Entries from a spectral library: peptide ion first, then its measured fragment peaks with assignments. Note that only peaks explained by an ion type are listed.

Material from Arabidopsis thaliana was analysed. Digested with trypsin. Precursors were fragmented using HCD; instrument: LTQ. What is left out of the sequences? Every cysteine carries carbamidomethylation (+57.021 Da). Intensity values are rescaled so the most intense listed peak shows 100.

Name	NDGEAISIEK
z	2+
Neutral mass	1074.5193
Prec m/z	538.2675
Peak m/z	Height	annotation
129.102	100	y1-H2O
130.086	32	y1-NH3
147.112	69	y1
157.134	10	internal-AI-CO
159.076	12	internal-GE-CO
173.128	15	internal-IS-CO
183.112	12	internal-IS-H2O
185.128	10	internal-AI
187.071	18	internal-GE
201.122	21	internal-IS
202.081	58	a2
213.049	21	b2-NH3
230.076	82	b2
258.143	49	y2-H2O
276.154	41	y2
287.097	20	b3
389.236	25	y3
399.112	10	b4-NH3
416.135	10	b4
476.270	90	y4
589.354	51	y5
660.391	68	y6
789.428	16	y7
846.453	55	y8
961.479	17	y9
Reliability: very high

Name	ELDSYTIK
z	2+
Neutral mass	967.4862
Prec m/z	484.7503
Peak m/z	Height	annotation
129.102	100	y1-H2O
130.086	34	y1-NH3
136.075	59	Y immonium
147.112	51	y1
215.138	42	a2
225.121	13	b2-H2O
242.184	9	y2-H2O
243.132	14	b2
254.149	10	y4-NH3++
260.196	15	y2
361.244	10	y3
611.344	14	y5
726.355	21	y6
Reliability: high

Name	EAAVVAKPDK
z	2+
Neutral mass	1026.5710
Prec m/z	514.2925
Peak m/z	Height	annotation
129.102	100	y1-H2O
130.086	30	y1-NH3
147.112	38	y1
173.092	39	a2
183.075	15	b2-H2O
201.086	32	b2
254.111	11	b3-H2O
270.180	12	internal-AVV
272.123	32	b3
341.184	15	y3-H2O
353.180	12	b4-H2O
359.191	81	y3
487.291	18	y4
558.325	35	y5
657.391	66	y6
756.464	20	y7
827.489	16	y8
Reliability: very high

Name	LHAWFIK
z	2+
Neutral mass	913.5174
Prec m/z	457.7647
Peak m/z	Height	annotation
120.080	83	F immonium
129.102	100	y1-H2O
130.086	65	y1-NH3
147.112	89	y1
159.091	16	W immonium
223.155	26	a2
251.149	71	b2
260.195	32	y2
322.188	21	b3
401.224	63	y6++
405.188	38	internal-AWF
407.265	14	y3
542.247	23	internal-HAWF
593.342	15	y4
655.333	27	b5
664.378	49	y5
Reliability: very high

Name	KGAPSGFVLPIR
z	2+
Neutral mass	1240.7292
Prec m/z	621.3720
Peak m/z	Height	annotation
120.081	59	F immonium
158.092	13	y1-NH3
169.097	8	b2-NH3
175.119	100	y1
186.124	11	b2
240.134	16	b3-NH3
257.160	21	b3
385.257	12	y3
493.296	16	y9++
498.342	11	y4
597.409	12	y5
801.488	18	y7
888.534	25	y8
985.581	81	y9
1056.604	9	y10
1113.642	42	y11
Reliability: very high